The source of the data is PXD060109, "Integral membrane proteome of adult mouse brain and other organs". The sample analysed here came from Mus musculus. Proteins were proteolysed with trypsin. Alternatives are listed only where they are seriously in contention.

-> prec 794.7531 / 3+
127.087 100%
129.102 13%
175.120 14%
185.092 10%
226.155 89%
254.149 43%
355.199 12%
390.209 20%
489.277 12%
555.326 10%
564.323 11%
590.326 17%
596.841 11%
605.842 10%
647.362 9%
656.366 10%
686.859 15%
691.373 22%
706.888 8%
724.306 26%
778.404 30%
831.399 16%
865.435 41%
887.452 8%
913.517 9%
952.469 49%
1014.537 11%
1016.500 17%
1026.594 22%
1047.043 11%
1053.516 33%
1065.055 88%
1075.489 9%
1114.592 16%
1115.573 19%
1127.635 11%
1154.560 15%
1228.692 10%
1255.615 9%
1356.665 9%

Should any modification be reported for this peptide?
Yes. Modification(s): carbamidomethylation on the N-terminus.

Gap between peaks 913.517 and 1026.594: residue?
The gap equals 113.077 and corresponds to leucine or isoleucine (L/I), which has a residue mass of 113.084.

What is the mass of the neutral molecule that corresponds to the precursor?
The neutral mass is 2381.237 Da, from (m/z − 1.00728) × 3.

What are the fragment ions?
{"a1+": 127.09, "a2+": 226.16, "y21++": 1065.06, "y10+": 952.47, "b2+": 254.15, "y9+": 865.44, "y11+": 1053.52, "y8+": 778.40, "b9+": 1026.59, "y7+": 691.37, "y4+": 390.21, "y6+": 590.33, "y22++": 1114.59, "y12+": 1154.56, "y1+": 175.12, "b3+": 355.20, "y5+": 489.28, "b10++": 564.32, "y20++": 1014.54, "b10+": 1127.64, "b12-H2O++": 656.37, "b11+": 1228.69, "b10-H2O++": 555.33, "b11-H2O++": 605.84, "y13+": 1255.62, "y14+": 1356.67, "b8+": 913.52, "b13-H2O++": 706.89}

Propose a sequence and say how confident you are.
1) [Carbamidomethyl]-PVTVTRTTITTTTSSSTTVGSAR, 85%

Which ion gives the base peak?
m/z 127.087 = a1+; the first residue (P), charge 1+, minus CO.